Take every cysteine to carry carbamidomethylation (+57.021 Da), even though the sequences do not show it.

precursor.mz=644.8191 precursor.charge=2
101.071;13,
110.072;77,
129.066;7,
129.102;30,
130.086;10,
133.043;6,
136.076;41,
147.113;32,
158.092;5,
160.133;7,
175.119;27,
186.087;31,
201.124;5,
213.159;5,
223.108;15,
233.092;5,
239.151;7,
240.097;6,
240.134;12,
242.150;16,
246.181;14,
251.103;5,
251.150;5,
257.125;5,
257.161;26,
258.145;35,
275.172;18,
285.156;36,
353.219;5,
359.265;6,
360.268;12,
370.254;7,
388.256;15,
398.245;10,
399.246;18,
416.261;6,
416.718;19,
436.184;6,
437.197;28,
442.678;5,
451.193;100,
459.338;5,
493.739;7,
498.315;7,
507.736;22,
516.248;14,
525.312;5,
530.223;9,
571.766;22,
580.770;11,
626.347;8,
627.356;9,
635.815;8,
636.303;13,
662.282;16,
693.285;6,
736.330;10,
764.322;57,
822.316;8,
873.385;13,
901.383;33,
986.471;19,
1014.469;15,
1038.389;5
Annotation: 147.113 y1 +K, 275.172 y2 +Q, 388.256 y3 +L, 525.312 y4 +H, 530.223 b4, 693.285 b5 +Y, 764.322 b6 +A, 901.383 b7 +H, 451.193 b7^2+, 1014.469 b8 +L, 507.736 b8^2+, 571.766 b9^2+ +Q, 129.102 y1-H2O, 130.086 y1-NH3, 257.161 y2-H2O, 258.145 y2-NH3, 442.678 b7-NH3^2+, 736.330 a6, 873.385 a7, 986.471 a8, 635.815 prec-H2O^2+, 636.303 prec-NH3^2+, 242.150 int(LQ), 251.150 int(HL), 101.071 imm(Q), 110.072 imm(H), 136.076 imm(Y)
Top hit: RDEEYAHLQK, 0.99
Modifications: none
Theoretical neutral mass: 1287.6208 Da
Intensity explained: 62%
Cleavages seen: 6 of 9
Protein's organism: Caenorhabditis elegans
Observed mass: 1287.624 Da
Order not shown by the fragments: R1-E4

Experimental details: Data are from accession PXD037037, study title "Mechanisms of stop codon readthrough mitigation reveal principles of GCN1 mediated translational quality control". Species listed for the study: Caenorhabditis elegans and Homo sapiens. The protein sample was treated with trypsin for digestion. Note that the data were acquired on Q Exactive HF with HCD fragmentation.